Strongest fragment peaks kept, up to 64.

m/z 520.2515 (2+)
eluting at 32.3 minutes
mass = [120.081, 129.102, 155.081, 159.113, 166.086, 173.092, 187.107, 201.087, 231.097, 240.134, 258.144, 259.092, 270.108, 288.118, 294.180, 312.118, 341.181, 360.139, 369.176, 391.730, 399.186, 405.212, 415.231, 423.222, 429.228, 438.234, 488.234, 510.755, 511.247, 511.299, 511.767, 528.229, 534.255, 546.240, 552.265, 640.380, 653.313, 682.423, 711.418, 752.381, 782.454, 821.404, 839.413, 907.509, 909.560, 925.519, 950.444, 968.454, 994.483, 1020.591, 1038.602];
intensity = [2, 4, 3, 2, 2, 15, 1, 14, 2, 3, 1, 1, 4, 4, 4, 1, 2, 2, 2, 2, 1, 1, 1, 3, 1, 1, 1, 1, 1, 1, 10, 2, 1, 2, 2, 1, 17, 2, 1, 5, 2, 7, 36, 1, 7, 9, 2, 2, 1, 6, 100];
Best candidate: AESVTEEKF [0.99]
PTMs: none
Intensity explained: 46%
Backbone bonds with an ion: 8 of 8
Order not fixed by the main ion series: none
Interpreted peaks: imm. F 120.081 | internal SV-CO 159.113 | y1 166.086 | a2 173.092 | internal SV 187.107 | b2 201.087 | internal TE 231.097 | internal EK-H2O 240.134 | internal EK 258.144 | internal EE 259.092 | b3-H2O 270.108 | b3 288.118 | y2 294.180 | internal TEE 360.139 | b4-H2O 369.176 | y3-H2O 405.212 | y3 423.222 | b5 488.234 | precursor-H2O^2+ 511.247 | y4-H2O 534.255 | y4 552.265 | y5 653.313 | y6 752.381 | y7-H2O 821.404 | y7 839.413 | y8-H2O 950.444 | y8 968.454

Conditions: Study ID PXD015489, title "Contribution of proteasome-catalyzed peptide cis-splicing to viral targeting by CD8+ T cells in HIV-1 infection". Source species: Homo sapiens. Sample details: strain: C8166; material: T cell line cells; treatment: HIV-1 IIIB infection; extract: HLA class I-bound peptides (W6/32 immunoprecipitation). The samples were not digested with a protease. The instrument used was Orbitrap Fusion Lumos.